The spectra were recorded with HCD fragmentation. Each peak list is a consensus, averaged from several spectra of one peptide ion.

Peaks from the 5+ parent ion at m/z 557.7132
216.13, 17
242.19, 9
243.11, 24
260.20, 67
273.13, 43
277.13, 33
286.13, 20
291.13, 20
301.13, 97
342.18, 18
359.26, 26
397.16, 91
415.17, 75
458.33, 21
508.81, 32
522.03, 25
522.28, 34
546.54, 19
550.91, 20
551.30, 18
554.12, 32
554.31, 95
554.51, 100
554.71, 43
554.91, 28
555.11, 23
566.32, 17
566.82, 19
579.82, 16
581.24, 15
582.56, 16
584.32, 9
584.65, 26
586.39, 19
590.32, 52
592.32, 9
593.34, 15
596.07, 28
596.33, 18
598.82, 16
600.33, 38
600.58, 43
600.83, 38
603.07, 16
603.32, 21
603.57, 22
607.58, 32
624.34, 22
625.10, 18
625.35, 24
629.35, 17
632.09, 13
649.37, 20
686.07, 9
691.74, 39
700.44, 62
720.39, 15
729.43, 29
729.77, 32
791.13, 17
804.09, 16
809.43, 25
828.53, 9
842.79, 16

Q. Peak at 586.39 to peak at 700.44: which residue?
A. gap=114.05; residue=asparagine (N); residue mass=114.04

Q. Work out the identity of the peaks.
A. {"y2 +LK": 260.20, "y3 +V": 359.26, "y4 +V": 458.33, "y5 +Q": 586.39, "y6 +N": 700.44, "y7 +K": 828.53, "y9++ +TS": 508.81, "y10++ +D": 566.32, "y18+++": 691.74, "y19+++ +L": 729.43, "b2 +HY": 301.13, "b3 +N": 415.17, "b15+++": 590.32, "b21+++": 809.43, "y2-H2O": 242.19, "b3-H2O": 397.16, "b5-H2O": 581.24, "b5-H2O++": 291.13, "a2": 273.13, "prec-H2O^5": 554.12, "prec-NH3^5": 554.31, "internal-SK": 216.13, "internal-NQ": 243.11, "internal-NQV": 342.18, "prec-NH3^5 isotope": 554.51, "prec-NH3^5 2nd isotope": 554.71, "prec-NH3^5 3rd isotope": 554.91, "y10++ isotope": 566.82, "y19+++ isotope": 729.77}

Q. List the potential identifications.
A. HYNPSLKDRLTISKDTSKNQVVLK
Probability: 0.99
Lower-ranked matches: none found

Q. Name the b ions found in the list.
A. b2, b3, b15 and b21.

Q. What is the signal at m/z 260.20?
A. The peak at m/z 260.20 is assigned to y2, which represents the last 2 residues (LK), charge 1+.

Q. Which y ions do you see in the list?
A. y2, y3, y4, y5, y6, y7, y9, y10, y18 and y19.